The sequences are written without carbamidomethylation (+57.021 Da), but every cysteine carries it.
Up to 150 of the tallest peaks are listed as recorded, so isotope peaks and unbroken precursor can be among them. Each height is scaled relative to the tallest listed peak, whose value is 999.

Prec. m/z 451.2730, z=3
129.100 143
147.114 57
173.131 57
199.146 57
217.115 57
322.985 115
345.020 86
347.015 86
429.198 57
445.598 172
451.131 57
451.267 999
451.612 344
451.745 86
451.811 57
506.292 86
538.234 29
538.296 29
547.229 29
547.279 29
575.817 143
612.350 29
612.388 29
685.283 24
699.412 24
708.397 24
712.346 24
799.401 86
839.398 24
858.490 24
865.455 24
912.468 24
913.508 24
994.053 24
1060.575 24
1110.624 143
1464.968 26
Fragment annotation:
| m/z | ion |
|---|---|
| 147.114 | y1+ +K |
| 799.401 | y7+ |
| 506.292 | y9++ +VL |
| 1110.624 | y10+ +V |
| 612.350 | y11++ +L |
| 217.115 | y2-NH3+ |
| 445.598 | precursor-NH3+++ |
Rank 1: KLVVLSQHNVSK
Match probability: 0.90
Also possible: none in contention
Chemical formula: C60H106N18O17
Calculated mass: 1350.7983 Da
Precursor error: -0.9 ppm
Matched intensity: 19%
Backbone bonds with an ion: 5 of 11
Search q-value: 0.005
Order not shown by the fragments: V4-L5, S6-S11

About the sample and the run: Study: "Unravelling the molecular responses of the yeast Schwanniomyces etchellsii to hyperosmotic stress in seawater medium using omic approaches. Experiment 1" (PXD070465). Experimental condition: organism: Schwanniomyces etchellsii; strain: CECT 11406; material: yeast cells. Proteins were digested with trypsin. MS used: TripleTOF 6600+.